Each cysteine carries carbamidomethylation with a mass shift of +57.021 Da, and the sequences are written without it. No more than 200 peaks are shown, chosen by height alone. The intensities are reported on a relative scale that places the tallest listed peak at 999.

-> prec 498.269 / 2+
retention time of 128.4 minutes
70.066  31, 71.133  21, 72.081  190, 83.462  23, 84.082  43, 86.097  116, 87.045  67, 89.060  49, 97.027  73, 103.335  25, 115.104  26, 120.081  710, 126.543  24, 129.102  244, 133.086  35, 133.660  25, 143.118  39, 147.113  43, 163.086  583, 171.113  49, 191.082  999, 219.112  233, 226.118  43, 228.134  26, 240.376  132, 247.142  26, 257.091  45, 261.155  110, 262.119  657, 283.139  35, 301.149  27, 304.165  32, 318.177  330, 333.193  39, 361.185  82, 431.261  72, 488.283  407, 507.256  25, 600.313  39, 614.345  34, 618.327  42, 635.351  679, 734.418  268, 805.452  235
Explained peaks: 147.113 (y1 +K) | 261.155 (y2 +N) | 318.177 (y3 +G) | 431.261 (y4 +L) | 488.283 (y5 +G) | 635.351 (y6 +F) | 734.418 (y7 +V) | 805.452 (y8 +A) | 191.082 (b1 +[+43.0058]-F) | 262.119 (b2 +A) | 361.185 (b3 +V) | 129.102 (y1-18) | 301.149 (y3-17) | 618.327 (y6-17) | 163.086 (a1) | 333.193 (a3) | 143.118 (internal-AV-28) | 171.113 (internal-AV) | 228.134 (internal-GLG) | 247.142 (internal-VF) | 304.165 (internal-VFG) | 72.081 (imm(V)) | 84.082 (imm(K-17)) | 86.097 (imm(L/I)) | 120.081 (imm(F))
Best match: [+43.0058]-FAVFGLGNK
Assignment confidence: highly likely, 90%
Mods: carbamylation on the N-terminus
Monoisotopic mass: 994.5236 Da
Bonds covered: 8 of 8
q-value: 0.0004
From protein: NADPH--cytochrome P450 reductase (Por, P00388)
Neutral mass: 994.523 Da

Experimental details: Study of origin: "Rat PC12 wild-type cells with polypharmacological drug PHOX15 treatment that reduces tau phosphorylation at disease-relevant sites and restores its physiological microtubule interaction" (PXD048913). Source organism: Rattus norvegicus. Digestion enzyme: trypsin. Spectra were acquired on Q Exactive.